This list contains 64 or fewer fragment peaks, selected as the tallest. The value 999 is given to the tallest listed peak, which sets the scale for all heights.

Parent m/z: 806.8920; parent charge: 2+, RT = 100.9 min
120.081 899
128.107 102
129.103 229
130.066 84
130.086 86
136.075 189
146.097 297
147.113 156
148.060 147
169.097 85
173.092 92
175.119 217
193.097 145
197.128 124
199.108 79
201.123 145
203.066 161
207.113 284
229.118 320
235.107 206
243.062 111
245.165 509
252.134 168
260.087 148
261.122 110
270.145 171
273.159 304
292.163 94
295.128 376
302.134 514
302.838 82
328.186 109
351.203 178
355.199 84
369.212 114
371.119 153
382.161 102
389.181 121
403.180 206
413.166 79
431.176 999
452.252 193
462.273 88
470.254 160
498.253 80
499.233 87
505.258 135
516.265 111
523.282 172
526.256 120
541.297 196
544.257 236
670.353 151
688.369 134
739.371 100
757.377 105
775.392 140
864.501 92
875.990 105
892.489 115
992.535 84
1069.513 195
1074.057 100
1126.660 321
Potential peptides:
1. SDVEIPATVTAFSFE | very high
Mods: none
Molecular formula: C73H109N15O26
Monoisotopic mass: 1611.7668 Da
Error: +1.6 ppm
Bond coverage: 7 of 14
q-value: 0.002
Observed mass: 1611.769 Da
Termini: one end was not made by the enzyme
Fragment ions:
120.081: F immonium
148.060: y1
203.066: b2
252.134: internal-PAT-H2O
270.145: internal-PAT
295.128: y2
302.134: b3
369.212: internal-PATV
382.161: y3
403.180: a4
413.166: b4-H2O
431.176: b4
516.265: a5
541.297: internal-PATVTA
544.257: b5
1069.513: y10

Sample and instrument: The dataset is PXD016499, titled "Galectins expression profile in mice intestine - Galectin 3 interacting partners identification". This sample is of Mus musculus origin. Sample conditions: strain: C57BL/6; material: jejunum enterocytes. Protease: trypsin. MS2 fragmentation method: HCD.